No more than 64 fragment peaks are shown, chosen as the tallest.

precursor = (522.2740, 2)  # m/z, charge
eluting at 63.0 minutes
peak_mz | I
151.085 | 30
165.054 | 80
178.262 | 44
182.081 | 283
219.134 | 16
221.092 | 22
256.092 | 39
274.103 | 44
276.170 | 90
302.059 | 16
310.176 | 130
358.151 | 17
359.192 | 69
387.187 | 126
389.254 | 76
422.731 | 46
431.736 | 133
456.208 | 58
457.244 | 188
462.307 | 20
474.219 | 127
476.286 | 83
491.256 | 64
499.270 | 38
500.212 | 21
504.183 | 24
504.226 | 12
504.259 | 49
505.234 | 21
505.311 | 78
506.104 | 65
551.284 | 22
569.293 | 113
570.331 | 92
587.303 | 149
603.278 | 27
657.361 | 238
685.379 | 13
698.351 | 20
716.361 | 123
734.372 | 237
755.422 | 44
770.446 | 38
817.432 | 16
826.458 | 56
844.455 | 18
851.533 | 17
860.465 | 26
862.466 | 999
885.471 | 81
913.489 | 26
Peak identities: 182.08: y(1), 310.18: y(2), 457.24: y(3), 570.33: y(4), 657.36: y(5), 770.45: y(6), 885.47: y(7), 274.10: b(3), 387.19: b(4), 474.22: b(5), 587.30: b(6), 734.37: b(7), 862.47: b(8), 431.74: b(8)^2, 256.09: b(3)-18, 456.21: b(5)-18, 569.29: b(6)-18, 716.36: b(7)-18, 844.46: b(8)-18, 422.73: b(8)-18^2, 359.19: a(4), 276.17: int. FK, 389.25: int. IFK, 476.29: int. SIFK
Putative peptide: GTDLSIFKY (99%)
Elemental formula: C49H74N10O15; Calculated mass: 1042.5335 Da; Protein match: Syndetin (VPS50, Q96JG6); Residues: 401-409; Order not fixed by the main ion series: G1-T2

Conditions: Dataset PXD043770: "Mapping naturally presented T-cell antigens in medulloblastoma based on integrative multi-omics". The biological source of the sample is Homo sapiens. Experimental condition: material: brain tumor tissue; clinical group: medulloblastoma; extract: HLA class I immunoprecipitation (W6/32). Enzyme: none (no digestion step). Data were collected with CID fragmentation on Orbitrap Fusion Lumos.